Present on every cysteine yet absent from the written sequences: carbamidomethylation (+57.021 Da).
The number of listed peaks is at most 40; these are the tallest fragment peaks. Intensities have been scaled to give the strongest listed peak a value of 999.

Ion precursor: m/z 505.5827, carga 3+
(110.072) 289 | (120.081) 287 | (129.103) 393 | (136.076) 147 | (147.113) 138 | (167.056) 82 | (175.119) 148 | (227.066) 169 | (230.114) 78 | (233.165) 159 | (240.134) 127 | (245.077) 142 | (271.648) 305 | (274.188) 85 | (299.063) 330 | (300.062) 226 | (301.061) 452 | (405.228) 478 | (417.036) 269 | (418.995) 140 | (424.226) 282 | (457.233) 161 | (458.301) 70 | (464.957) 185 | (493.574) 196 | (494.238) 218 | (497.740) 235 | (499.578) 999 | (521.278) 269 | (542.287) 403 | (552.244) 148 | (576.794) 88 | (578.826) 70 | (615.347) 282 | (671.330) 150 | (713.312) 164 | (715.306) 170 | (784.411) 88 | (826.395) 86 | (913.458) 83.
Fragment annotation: 175.12: y1 +R; 274.19: y2 +V; 405.23: y3 +M; 542.29: y4 +H; 271.65: y4++; 671.33: y5 +E; 784.41: y6 +L; 913.46: y7 +E; 457.23: y7++; 521.28: y8++ +K; 424.23: y10+++ +TQ; 245.08: b2 +ED; 576.79: y9-NH3++; 227.07: b2-H2O; 713.31: b6-H2O; 826.40: b7-H2O; 499.58: parent-H2O+++; 230.11: internal TQ; 110.07: imm. H
Peptide: EDTQKELEHMVR (high, 99%)
Theoretical neutral mass: 1513.7195 Da; Explained intensity: 51%; Bond coverage: 9 of 11; From protein: D-aminoacyl-tRNA deacylase 1 (DTD1, Q8TEA8); Stretches of unproven order: E1-D2, T3-Q4

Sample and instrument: In terms of species, the sample is from Homo sapiens. Method used for fragmentation: HCD.